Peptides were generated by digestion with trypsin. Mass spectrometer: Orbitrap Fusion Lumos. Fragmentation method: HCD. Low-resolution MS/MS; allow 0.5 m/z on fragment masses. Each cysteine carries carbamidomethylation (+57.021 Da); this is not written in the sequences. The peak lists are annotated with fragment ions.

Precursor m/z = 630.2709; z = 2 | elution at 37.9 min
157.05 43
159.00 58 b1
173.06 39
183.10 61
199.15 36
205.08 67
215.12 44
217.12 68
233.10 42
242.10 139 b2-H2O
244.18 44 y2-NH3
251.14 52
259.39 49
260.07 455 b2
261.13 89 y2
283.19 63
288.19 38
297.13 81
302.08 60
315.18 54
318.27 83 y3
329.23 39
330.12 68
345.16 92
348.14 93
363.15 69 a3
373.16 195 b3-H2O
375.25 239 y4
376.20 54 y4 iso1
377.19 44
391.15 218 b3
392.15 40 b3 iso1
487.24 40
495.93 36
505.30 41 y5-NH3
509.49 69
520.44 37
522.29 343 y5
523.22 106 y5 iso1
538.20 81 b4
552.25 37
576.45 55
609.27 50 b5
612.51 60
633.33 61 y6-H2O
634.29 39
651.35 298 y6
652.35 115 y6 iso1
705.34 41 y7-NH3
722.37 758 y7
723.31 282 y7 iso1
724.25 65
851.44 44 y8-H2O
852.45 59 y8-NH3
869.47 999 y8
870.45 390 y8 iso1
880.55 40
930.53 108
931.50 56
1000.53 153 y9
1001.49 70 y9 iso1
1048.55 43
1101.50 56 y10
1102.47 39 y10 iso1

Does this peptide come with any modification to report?
Yes. Mods: carbamylation on the N-terminus.

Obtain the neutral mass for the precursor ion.
Computed: 1258.527 Da. Method: (m/z − 1.00728) × 2.

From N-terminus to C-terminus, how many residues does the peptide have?
Residues: 11.

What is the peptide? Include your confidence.
* [Carbamyl]-DTMFAEFGGNK - highly likely

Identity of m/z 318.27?
m/z 318.27 is assigned as y3, that is, the last 3 residues (GNK), charge 1+.

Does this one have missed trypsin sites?
The peptide contains none.

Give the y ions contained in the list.
y2, y3, y4, y5, y6, y7, y8, y9 and y10.